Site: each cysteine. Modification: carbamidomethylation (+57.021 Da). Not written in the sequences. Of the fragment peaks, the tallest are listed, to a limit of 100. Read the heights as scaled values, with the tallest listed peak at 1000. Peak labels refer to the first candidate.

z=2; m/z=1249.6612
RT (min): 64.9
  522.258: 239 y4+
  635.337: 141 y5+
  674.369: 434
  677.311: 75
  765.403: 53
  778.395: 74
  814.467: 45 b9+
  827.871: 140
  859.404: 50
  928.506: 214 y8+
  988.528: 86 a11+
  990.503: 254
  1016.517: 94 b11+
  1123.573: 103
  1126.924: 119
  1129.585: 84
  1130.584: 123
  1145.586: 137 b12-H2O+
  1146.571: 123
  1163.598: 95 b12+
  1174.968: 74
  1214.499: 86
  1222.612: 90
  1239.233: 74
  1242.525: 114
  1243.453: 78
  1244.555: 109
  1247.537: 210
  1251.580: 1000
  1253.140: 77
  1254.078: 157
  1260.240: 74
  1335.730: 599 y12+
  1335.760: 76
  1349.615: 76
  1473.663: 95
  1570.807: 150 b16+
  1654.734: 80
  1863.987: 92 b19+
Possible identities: {"SSLIVAAATDSFPPNVPPVLPDYK": "probable"}
Modified residues: none; Elemental formula: C116H180N26O35; Monoisotopic mass: 2497.3104 Da; Error: -1.0 ppm; Share of listed intensity explained: 32%; Bonds covered: 6 of 23

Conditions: Source organism: Arabidopsis thaliana. Sample details: extract: IgG bead affinity purification, in-gel tryptic digest. Proteins were subjected to digestion with trypsin. Source instrument: maXis.